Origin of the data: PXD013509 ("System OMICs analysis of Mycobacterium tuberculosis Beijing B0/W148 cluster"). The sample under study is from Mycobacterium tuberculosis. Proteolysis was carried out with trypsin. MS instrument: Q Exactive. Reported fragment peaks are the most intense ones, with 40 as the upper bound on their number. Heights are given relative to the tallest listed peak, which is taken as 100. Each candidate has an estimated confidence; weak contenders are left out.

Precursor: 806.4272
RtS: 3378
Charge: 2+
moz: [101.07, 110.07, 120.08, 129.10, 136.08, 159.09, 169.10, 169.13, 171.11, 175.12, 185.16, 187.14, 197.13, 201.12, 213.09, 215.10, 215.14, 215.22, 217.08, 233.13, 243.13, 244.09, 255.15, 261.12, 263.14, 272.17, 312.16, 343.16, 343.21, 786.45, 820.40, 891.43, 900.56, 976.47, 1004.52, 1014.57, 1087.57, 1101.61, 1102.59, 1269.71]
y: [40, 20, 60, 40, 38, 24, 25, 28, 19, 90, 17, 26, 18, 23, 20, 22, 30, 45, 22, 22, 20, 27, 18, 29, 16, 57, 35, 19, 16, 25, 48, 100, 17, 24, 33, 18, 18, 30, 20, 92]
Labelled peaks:
m/z 101.07: imm Q
m/z 159.09: imm W
m/z 175.12: y1
m/z 215.10: b2
m/z 343.16: b3
m/z 786.45: y6
m/z 1014.57: y8
m/z 1101.61: y9
m/z 1269.71: y11
Proposed sequence: VDQPASDINWIVVR
Confidence: highly likely, 90%
Modified residues: none
Monoisotopic mass: 1610.8417 Da
Backbone bonds with an ion: 6 of 13
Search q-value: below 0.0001
Protein match: Universal stress protein Rv2624c (Rv2624c, P9WFD5)
Precursor neutral mass: 1610.840 Da